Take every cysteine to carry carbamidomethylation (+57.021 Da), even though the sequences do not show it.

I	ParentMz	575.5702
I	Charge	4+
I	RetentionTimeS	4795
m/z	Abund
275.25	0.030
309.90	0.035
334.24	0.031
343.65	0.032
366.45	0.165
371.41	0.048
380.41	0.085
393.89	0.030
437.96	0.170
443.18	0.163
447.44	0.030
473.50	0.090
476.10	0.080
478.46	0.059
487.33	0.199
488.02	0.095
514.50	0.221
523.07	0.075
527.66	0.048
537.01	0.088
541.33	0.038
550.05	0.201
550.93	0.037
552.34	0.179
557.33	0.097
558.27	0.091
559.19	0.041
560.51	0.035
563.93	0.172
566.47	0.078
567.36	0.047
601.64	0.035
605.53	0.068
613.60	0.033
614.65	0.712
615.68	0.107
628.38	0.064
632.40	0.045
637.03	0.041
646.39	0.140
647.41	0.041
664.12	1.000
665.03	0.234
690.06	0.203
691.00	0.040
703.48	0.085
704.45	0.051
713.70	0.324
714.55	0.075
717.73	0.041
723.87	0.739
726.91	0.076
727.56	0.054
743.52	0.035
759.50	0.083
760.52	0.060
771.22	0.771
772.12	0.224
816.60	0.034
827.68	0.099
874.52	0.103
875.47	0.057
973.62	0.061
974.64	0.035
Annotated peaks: 664.12: y12++; 771.22: y14++; 723.87: y20+++; 614.65: y11++; 713.70: y13++; 514.50: y9++ or y14+++; 690.06: y19+++; 550.05: y10++; 487.33: b9++; 552.34: y15+++; 437.96: b8++; 443.18: y12+++; 646.39: b6; 874.52: b8; 827.68: y15++; 537.01: b10++; 380.41: b7++; 759.50: b7; 973.62: b9; 875.47: b8 13C; 647.41: b6 13C; 637.03: b12++; 974.64: b9 13C; 275.25: y2
Best candidate: MTKDGLLDVVEALQSPLVDKK
Reliability: near certain
Calculated monoisotopic mass: 2298.2505 Da
Explained intensity: 67%
Protein: Acyl-coenzyme A thioesterase 2, mitochondrial (Acot2, O55171)
Position in protein: 325-345
Species: Rattus norvegicus
Observed mass: 2298.252 Da

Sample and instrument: Sample species: Rattus norvegicus. Digestion enzyme: trypsin. What were the spectra measured on? Orbitrap Fusion Lumos. Fragment masses are of low resolution, good to about 0.5 m/z.